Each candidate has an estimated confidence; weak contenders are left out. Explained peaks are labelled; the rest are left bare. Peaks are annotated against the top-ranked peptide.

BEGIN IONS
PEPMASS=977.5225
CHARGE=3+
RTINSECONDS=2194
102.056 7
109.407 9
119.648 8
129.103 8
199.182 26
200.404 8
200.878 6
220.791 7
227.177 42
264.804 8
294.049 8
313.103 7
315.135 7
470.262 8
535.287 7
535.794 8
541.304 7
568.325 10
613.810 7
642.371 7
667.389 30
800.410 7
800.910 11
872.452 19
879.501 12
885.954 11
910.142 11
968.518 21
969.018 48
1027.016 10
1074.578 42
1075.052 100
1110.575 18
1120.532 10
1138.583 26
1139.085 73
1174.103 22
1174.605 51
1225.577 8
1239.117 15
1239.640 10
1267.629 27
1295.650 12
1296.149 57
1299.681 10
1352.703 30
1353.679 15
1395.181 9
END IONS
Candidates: no confident match
Precursor neutral mass: 2929.546 Da

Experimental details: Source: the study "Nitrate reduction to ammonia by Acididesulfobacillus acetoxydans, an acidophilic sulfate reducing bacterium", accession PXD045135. In terms of species, the sample is from Acididesulfobacillus acetoxydans. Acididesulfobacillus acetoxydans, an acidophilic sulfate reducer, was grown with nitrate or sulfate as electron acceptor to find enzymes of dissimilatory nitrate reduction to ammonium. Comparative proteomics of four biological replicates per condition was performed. Digest: trypsin. Acquisition: HCD on Orbitrap Exploris 480.